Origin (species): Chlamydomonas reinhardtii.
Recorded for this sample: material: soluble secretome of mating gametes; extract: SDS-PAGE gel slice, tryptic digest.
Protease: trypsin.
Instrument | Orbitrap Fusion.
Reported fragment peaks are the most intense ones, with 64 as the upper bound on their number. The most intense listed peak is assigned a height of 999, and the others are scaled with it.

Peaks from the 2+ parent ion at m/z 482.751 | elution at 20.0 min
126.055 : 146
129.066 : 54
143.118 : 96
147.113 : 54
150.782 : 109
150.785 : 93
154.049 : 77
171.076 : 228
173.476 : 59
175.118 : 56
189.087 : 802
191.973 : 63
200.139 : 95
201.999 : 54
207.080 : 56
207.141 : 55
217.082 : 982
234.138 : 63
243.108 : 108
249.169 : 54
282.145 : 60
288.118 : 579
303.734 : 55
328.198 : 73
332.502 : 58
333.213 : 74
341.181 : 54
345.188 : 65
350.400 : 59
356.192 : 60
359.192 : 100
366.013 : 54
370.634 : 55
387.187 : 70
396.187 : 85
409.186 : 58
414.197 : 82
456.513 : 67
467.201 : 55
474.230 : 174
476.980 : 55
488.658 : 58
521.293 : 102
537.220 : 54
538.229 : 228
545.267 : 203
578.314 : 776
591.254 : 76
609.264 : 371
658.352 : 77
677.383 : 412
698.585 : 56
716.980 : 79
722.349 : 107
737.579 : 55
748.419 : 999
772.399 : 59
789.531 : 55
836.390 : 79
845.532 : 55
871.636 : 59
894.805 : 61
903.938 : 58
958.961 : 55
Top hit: SEAVGSTSVK [very high, 99%]
Modifications: none; Theoretical neutral mass: 963.4873 Da; Share of listed intensity explained: 52%; Bond coverage: 6 of 9; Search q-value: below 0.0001; Protein match: Uncharacterized protein (CHLRE_10g450450v5, A0A2K3DB52); Organism: Chlamydomonas reinhardtii; Neutral mass: 963.487 Da
Fragment annotation: [(147.11, "y1"), (189.09, "a2"), (217.08, "b2"), (288.12, "b3"), (333.21, "y3"), (359.19, "a4"), (387.19, "b4"), (521.29, "y5"), (578.31, "y6"), (677.38, "y7"), (748.42, "y8")]